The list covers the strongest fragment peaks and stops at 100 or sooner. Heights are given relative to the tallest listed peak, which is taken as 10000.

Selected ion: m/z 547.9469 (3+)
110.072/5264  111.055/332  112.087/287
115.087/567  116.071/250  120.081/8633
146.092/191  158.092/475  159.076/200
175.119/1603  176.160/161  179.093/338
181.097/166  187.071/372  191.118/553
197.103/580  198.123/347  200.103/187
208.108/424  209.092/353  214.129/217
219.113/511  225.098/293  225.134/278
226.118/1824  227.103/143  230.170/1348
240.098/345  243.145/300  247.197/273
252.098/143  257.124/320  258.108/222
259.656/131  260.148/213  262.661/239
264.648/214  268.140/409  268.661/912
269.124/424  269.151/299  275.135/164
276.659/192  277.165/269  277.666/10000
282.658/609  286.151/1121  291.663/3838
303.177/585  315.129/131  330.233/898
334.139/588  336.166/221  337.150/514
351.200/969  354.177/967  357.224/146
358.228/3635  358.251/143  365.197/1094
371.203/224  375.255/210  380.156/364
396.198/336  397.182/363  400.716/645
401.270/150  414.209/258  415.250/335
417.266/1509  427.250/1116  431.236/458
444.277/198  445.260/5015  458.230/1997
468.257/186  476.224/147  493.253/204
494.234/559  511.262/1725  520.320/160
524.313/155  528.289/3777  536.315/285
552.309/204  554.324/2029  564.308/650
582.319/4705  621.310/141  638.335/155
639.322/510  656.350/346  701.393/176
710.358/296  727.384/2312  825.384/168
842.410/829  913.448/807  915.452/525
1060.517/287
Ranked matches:
* [TMT6plex]-QSHFADAQPQQR (prob. 99%)
Error: -2.0 ppm; Matched intensity: 73%; Cleavages seen: 11 of 11; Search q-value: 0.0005; Measured neutral mass: 1640.819 Da
Identified fragments: 120.081 = immonium F; 110.072 = immonium H; 445.260 = b(2); 582.319 = b(3); 291.663 = b(3)^2+; 528.289 = y(4); 358.228 = b(1); 727.384 = y(6); 554.324 = a(3); 458.230 = b(6)^2+; 226.118 = int. QP; 511.262 = y(4)-NH3; 175.119 = y(1); 417.266 = a(2); 230.170 = tag ion; 286.151 = y(2)-NH3; 427.250 = b(2)-H2O; 365.197 = b(4)^2+; 354.177 = y(9)^3+; 330.233 = a(1); 842.410 = y(7); 913.448 = y(8); 564.308 = b(3)-H2O; 400.716 = b(5)^2+; 282.658 = b(3)-H2O^2+; 334.139 = int. FAD; 303.177 = y(2); 197.103 = int. SH-CO; 191.118 = int. FA-CO; 915.452 = b(6); 219.113 = int. FA; 639.322 = y(5)-NH3; 158.092 = y(1)-NH3; 431.236 = y(3); 187.071 = int. AD; 198.123 = int. QP-CO; 656.350 = y(5); 257.124 = int. QQ; 710.358 = y(6)-NH3; 225.098 = int. SH; 1060.517 = y(9); 112.087 = immonium R-NH3; 414.209 = y(3)-NH3; 258.108 = int. ADA; 264.648 = y(4)^2+; 159.076 = int. AD-CO; 200.103 = int. AQ; 825.384 = y(7)-NH3; 315.129 = int. DAQ

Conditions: The sample was taken from Lathyrus oleraceus subsp. oleraceus. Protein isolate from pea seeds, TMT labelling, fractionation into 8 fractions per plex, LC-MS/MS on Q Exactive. The protein sample was treated with trypsin for digestion. Setup: Q Exactive, HCD.